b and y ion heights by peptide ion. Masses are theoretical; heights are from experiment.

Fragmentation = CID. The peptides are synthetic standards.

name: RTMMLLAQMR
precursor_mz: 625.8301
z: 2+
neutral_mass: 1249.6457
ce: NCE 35
mass: [175.119, 258.156, 306.159, 317.164, 366.215, 389.197, 409.225, 434.218, 473.254, 497.256, 505.255, 520.237, 633.321, 731.423, 746.405, 817.442, 862.464, 945.501, 993.504, 1076.541, 1094.552]
ab: [33, 61, 79, 35, 132, 73, 121, 70, 90, 280, 271, 229, 261, 279, 787, 678, 308, 780, 545, 750, 999]
label: ["y1", "b2", "y2", "b5(2+)", "y6(2+)", "b3", "b7(2+)", "y3", "b8(2+)", "y8(2+)", "y4", "b4", "b5", "y6", "b6", "b7", "y7", "b8", "y8", "b9", "y9"]

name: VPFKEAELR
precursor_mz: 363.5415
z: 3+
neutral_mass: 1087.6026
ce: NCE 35
mass: [144.605, 175.119, 197.128, 209.126, 244.645, 288.203, 301.171, 309.166, 336.689, 344.197, 373.214, 401.211, 417.246, 446.748, 472.292, 488.283, 495.274, 601.334, 617.325, 672.372, 745.420, 801.414, 892.489]
ab: [1, 5, 26, 1, 3, 26, 4, 1, 6, 4, 14, 6, 8, 266, 4, 23, 999, 1, 15, 1, 5, 1, 1]
label: ["y2(2+)", "y1", "b2", "y3(2+)", "y4(2+)", "y2", "b5(2+)", "y5(2+)", "b6(2+)", "b3", "y6(2+)", "b7(2+)", "y3", "y7(2+)", "b4", "y4", "y8(2+)", "b5", "y5", "b6", "y6", "b7", "y7"]

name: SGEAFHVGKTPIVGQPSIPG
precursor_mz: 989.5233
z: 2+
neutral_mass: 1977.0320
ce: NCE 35
mass: [286.176, 345.140, 373.208, 470.261, 492.209, 556.280, 597.348, 598.320, 629.268, 655.341, 662.356, 675.393, 728.336, 743.922, 754.896, 785.358, 803.423, 817.457, 846.939, 852.975, 867.493, 903.481, 913.453, 917.497, 952.007, 964.546, 1014.500, 1065.594, 1111.553, 1193.689, 1224.637, 1250.710, 1323.706, 1349.779, 1380.727, 1486.838, 1508.786, 1605.838, 1633.906, 1692.870, 1704.943, 1805.954]
ab: [2, 3, 1, 49, 7, 3, 2, 2, 38, 6, 5, 4, 94, 13, 88, 27, 19, 47, 51, 13, 2, 999, 35, 8, 37, 49, 27, 11, 4, 9, 47, 59, 110, 23, 13, 9, 135, 1, 2, 2, 1, 7]
label: ["y3", "b4", "y4", "y5", "b5", "b11(2+)", "y12(2+)", "y6", "b6", "y7", "b13(2+)", "y14(2+)", "b7", "y15(2+)", "b15(2+)", "b8", "b16(2+)", "y16(2+)", "b17(2+)", "y17(2+)", "y9", "b18(2+)", "b9", "y18(2+)", "b19(2+)", "y10", "b10", "y11", "b11", "y12", "b12", "y13", "b13", "y14", "b14", "y15", "b15", "b16", "y16", "b17", "y17", "b18"]

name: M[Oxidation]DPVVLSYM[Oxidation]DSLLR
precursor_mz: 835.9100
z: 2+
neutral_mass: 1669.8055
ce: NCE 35
mass: [263.070, 288.203, 360.122, 401.287, 457.226, 459.191, 488.319, 500.742, 557.284, 558.259, 603.346, 656.352, 671.343, 704.879, 750.381, 758.375, 762.392, 913.445, 921.439, 1000.477, 1068.474, 1113.561, 1183.501, 1212.629, 1270.533, 1311.698, 1383.617, 1408.750, 1496.701, 1523.777]
ab: [35, 19, 19, 34, 1, 169, 72, 11, 8, 455, 67, 11, 541, 750, 139, 131, 27, 258, 50, 941, 53, 999, 55, 387, 22, 24, 28, 173, 65, 12]
label: ["b2", "y2", "b3", "y3", "y7(2+)", "b4", "y4", "y8(2+)", "y9(2+)", "b5", "y5", "y11(2+)", "b6", "y12(2+)", "y6", "b7", "y13(2+)", "y7", "b8", "y8", "b9", "y9", "b10", "y10", "b11", "y11", "b12", "y12", "b13", "y13"]

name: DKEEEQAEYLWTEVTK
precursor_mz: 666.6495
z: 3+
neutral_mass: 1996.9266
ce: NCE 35
mass: [244.129, 248.160, 289.163, 316.132, 347.229, 373.172, 380.161, 382.203, 415.680, 438.745, 476.271, 480.201, 502.214, 520.277, 561.733, 577.319, 584.798, 618.275, 620.316, 631.257, 684.346, 711.315, 748.867, 759.316, 761.838, 763.398, 813.388, 826.360, 830.353, 875.894, 876.483, 877.910, 926.418, 941.957, 959.395, 1039.546, 1122.459, 1168.589, 1235.543, 1239.626, 1421.622, 1651.712]
ab: [14, 33, 2, 4, 45, 43, 5, 67, 27, 75, 183, 102, 24, 119, 425, 353, 45, 869, 37, 64, 13, 361, 16, 42, 319, 999, 24, 110, 49, 106, 353, 103, 253, 14, 152, 85, 201, 19, 72, 4, 2, 1]
label: ["b2", "y2", "y5(2+)", "b5(2+)", "y3", "b3", "b6(2+)", "y6(2+)", "b7(2+)", "y7(2+)", "y4", "b8(2+)", "b4", "y8(2+)", "b9(2+)", "y5", "y9(2+)", "b10(2+)", "y10(2+)", "b5", "y11(2+)", "b11(2+)", "y12(2+)", "b6", "b12(2+)", "y6", "y13(2+)", "b13(2+)", "b7", "b14(2+)", "y7", "y14(2+)", "b15(2+)", "y15(2+)", "b8", "y8", "b9", "y9", "b10", "y10", "b11", "b13"]

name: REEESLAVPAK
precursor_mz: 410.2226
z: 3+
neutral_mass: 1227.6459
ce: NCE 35
mass: [143.579, 147.113, 158.105, 207.639, 208.100, 218.150, 243.158, 286.151, 299.700, 315.203, 316.138, 343.216, 372.680, 408.198, 414.271, 415.194, 457.733, 472.258, 485.308, 506.259, 541.777, 544.236, 598.392, 631.268, 685.424, 744.352, 815.389, 914.458]
ab: [20, 32, 14, 17, 3, 10, 96, 16, 217, 363, 169, 121, 404, 4, 18, 39, 372, 10, 999, 32, 17, 111, 82, 287, 23, 134, 47, 2]
label: ["b2(2+)", "y1", "y3(2+)", "y4(2+)", "b3(2+)", "y2", "y5(2+)", "b2", "y6(2+)", "y3", "b5(2+)", "y7(2+)", "b6(2+)", "b7(2+)", "y4", "b3", "b8(2+)", "y9(2+)", "y5", "b9(2+)", "b10(2+)", "b4", "y6", "b5", "y7", "b6", "b7", "b8"]

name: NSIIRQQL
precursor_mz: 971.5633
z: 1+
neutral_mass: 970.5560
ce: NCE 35
mass: [315.166, 388.219, 428.250, 544.320, 584.352, 657.404, 712.410, 770.488, 840.469, 857.520]
ab: [265, 52, 114, 167, 999, 153, 407, 128, 669, 228]
label: ["b3", "y3", "b4", "y4", "b5", "y5", "b6", "y6", "b7", "y7"]

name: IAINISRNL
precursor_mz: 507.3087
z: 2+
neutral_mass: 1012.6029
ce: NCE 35
mass: [185.128, 245.143, 246.145, 298.213, 301.685, 402.246, 412.255, 415.248, 441.761, 489.278, 525.340, 602.362, 612.372, 716.405, 768.473, 829.489, 882.516, 900.526]
ab: [155, 19, 74, 89, 6, 102, 221, 326, 563, 999, 183, 189, 31, 395, 197, 273, 127, 64]
label: ["b2", "y4(2+)", "y2", "b3", "y5(2+)", "y3", "b4", "y7(2+)", "b8(2+)", "y4", "b5", "y5", "b6", "y6", "b7", "y7", "b8", "y8"]

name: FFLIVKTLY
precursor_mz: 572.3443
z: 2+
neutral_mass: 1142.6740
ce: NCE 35
mass: [182.081, 295.144, 295.165, 312.192, 368.734, 396.213, 408.228, 425.265, 425.276, 481.807, 498.810, 521.312, 524.308, 620.381, 623.376, 736.460, 748.476, 849.523, 849.544, 962.607, 996.613]
ab: [152, 639, 639, 1, 1, 20, 457, 61, 61, 81, 25, 340, 241, 173, 782, 569, 34, 999, 999, 475, 14]
label: ["y1", "b2", "y2", "y5(2+)", "y6(2+)", "y3", "b3", "b7(2+)", "y7(2+)", "b8(2+)", "y8(2+)", "b4", "y4", "b5", "y5", "y6", "b6", "b7", "y7", "b8", "y8"]

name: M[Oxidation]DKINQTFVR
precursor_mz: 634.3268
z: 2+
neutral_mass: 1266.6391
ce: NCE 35
mass: [263.070, 274.187, 325.685, 391.165, 421.256, 424.203, 439.248, 497.737, 503.296, 504.249, 522.303, 547.271, 560.809, 618.292, 650.362, 746.350, 764.405, 847.398, 877.489, 994.466, 1005.584, 1093.535, 1120.611]
ab: [55, 46, 7, 83, 118, 11, 51, 10, 630, 249, 190, 17, 91, 75, 164, 65, 999, 23, 697, 32, 79, 66, 33]
label: ["b2", "y2", "y5(2+)", "b3", "y3", "b7(2+)", "y7(2+)", "b8(2+)", "y8(2+)", "b4", "y4", "b9(2+)", "y9(2+)", "b5", "y5", "b6", "y6", "b7", "y7", "b8", "y8", "b9", "y9"]

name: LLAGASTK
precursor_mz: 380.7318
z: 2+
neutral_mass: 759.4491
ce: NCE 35
mass: [147.113, 227.175, 232.129, 248.160, 298.213, 324.190, 335.193, 355.234, 406.230, 426.271, 463.251, 513.303, 534.288, 614.351, 647.372]
ab: [77, 413, 7, 6, 53, 46, 67, 31, 15, 17, 83, 21, 999, 43, 58]
label: ["y1", "b2", "y5(2+)", "y2", "b3", "y7(2+)", "y3", "b4", "y4", "b5", "y5", "b6", "y6", "b7", "y7"]

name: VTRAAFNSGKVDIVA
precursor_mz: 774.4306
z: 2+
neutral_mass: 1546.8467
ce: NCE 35
mass: [302.207, 351.213, 357.224, 380.709, 394.729, 417.234, 424.225, 428.262, 452.735, 499.299, 516.303, 516.783, 525.285, 566.317, 596.322, 623.831, 644.398, 646.367, 674.373, 680.373, 701.419, 724.896, 729.907, 760.410, 788.451, 847.442, 902.494, 904.464, 1032.558, 1049.563, 1120.600, 1131.627, 1191.637, 1246.654, 1359.738, 1458.806]
ab: [6, 2, 40, 2, 6, 16, 6, 32, 7, 109, 46, 46, 16, 174, 19, 393, 28, 145, 29, 276, 31, 28, 999, 142, 11, 102, 22, 100, 116, 19, 12, 61, 10, 35, 7, 1]
label: ["y3", "y7(2+)", "b3", "b7(2+)", "y8(2+)", "y4", "b8(2+)", "b4", "b9(2+)", "b5", "y5", "b10(2+)", "y10(2+)", "b11(2+)", "y12(2+)", "b12(2+)", "y6", "b6", "y13(2+)", "b13(2+)", "y7", "y14(2+)", "b14(2+)", "b7", "y8", "b8", "y9", "b9", "b10", "y10", "y11", "b11", "y12", "b12", "b13", "b14"]

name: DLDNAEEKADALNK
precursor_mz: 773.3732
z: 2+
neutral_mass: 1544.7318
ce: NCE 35
mass: [229.118, 261.156, 344.145, 374.240, 380.222, 445.277, 458.188, 458.206, 493.725, 509.264, 529.225, 544.783, 551.238, 560.304, 586.757, 601.804, 631.341, 643.299, 658.268, 659.318, 700.320, 715.860, 759.436, 787.310, 888.479, 915.405, 986.443, 1017.521, 1088.558, 1101.469, 1172.507, 1202.601, 1285.591, 1317.628, 1399.634]
ab: [18, 168, 35, 98, 3, 608, 64, 64, 4, 19, 239, 78, 27, 235, 27, 999, 406, 26, 95, 650, 20, 762, 386, 105, 400, 48, 175, 546, 250, 831, 197, 77, 247, 61, 101]
label: ["b2", "y2", "b3", "y3", "y7(2+)", "y4", "b4", "b8(2+)", "b9(2+)", "y9(2+)", "b5", "y10(2+)", "b10(2+)", "y5", "b11(2+)", "y11(2+)", "y6", "b12(2+)", "b6", "y12(2+)", "b13(2+)", "y13(2+)", "y7", "b7", "y8", "b8", "b9", "y9", "y10", "b10", "b11", "y11", "b12", "y12", "b13"]

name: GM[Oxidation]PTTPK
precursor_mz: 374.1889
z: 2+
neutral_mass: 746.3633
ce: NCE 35
mass: [147.113, 205.064, 223.634, 244.166, 272.160, 302.117, 345.213, 345.678, 403.165, 446.261, 504.212, 543.314, 601.265]
ab: [8, 282, 1, 18, 15, 15, 14, 44, 6, 9, 20, 999, 2]
label: ["y1", "b2", "y4(2+)", "y2", "y5(2+)", "b3", "y3", "y6(2+)", "b4", "y4", "b5", "y5", "b6"]